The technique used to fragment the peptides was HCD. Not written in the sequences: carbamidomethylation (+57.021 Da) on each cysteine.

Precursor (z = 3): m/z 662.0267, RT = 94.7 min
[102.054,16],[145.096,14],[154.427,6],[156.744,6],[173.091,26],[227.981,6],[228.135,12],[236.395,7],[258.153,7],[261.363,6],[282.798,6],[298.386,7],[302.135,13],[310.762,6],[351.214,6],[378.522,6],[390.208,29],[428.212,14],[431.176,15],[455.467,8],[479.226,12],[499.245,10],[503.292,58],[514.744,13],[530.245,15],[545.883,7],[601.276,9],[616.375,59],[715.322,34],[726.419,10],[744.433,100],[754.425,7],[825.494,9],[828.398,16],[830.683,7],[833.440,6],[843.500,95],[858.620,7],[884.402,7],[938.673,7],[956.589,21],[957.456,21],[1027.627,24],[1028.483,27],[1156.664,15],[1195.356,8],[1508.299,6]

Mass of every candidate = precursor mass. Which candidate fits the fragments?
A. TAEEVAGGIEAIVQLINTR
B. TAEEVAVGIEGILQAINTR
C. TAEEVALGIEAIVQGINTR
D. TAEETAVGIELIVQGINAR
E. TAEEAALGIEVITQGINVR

A, i.e. TAEEVAGGIEAIVQLINTR.

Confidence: 99%
Assignments: y3 = 390.21 | y4 = 503.29 | y5 = 616.38 | y6 = 744.43 | y7 = 843.50 | y8 = 956.59 | y9 = 1027.63 | y10 = 1156.66 | b2 = 173.09 | b3 = 302.14 | b4 = 431.18 | b5 = 530.25 | b6 = 601.28 | b8 = 715.32 | b9 = 828.40 | b10 = 957.46 | b11 = 1028.48 | y2-H2O = 258.15 | y6-H2O = 726.42 | y7-H2O = 825.49 | a2 = 145.10 | internal-VQ = 228.14 | immonium E = 102.05